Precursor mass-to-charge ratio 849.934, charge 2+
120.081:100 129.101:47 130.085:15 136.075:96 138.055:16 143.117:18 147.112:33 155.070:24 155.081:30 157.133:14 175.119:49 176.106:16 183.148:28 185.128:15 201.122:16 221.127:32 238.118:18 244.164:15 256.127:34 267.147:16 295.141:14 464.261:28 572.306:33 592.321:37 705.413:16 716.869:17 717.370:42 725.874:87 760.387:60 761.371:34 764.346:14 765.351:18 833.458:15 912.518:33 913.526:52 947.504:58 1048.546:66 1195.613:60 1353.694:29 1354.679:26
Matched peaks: 175.12 (y1); 464.26 (y4); 592.32 (y5); 705.41 (y6); 833.46 (y7); 947.50 (y8); 1048.55 (y9); 1195.61 (y10); 1353.69 (y12); 725.87 (y13(2+)); 716.87 (y13-H2O(2+)); 717.37 (y13-NH3(2+)); 221.13 (a2); 155.08 (int PG); 238.12 (int TPG-H2O); 256.13 (int TPG); 120.08 (imm F)
Peptide call: FTPGTFTNQIQAAFR (secure, 99%)
Molecular formula: C78H115N21O22
Share of listed intensity explained: 52%
Backbone bonds with an ion: 10 of 14
Source protein: Small ribosomal subunit protein uS2 (RPSA, P08865)
Protein positions: 103-117
Protein's organism: Homo sapiens
Measured neutral mass: 1697.853 Da

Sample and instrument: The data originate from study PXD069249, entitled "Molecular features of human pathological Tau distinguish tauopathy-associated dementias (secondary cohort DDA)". The sample originates from Homo sapiens. Recorded for this sample: material: brain tissue, Brodmann area 39; extract: sarkosyl-insoluble fraction; clinical group: corticobasal degeneration. Digestion was done with trypsin. How were the spectra acquired? On Q Exactive HF, using HCD.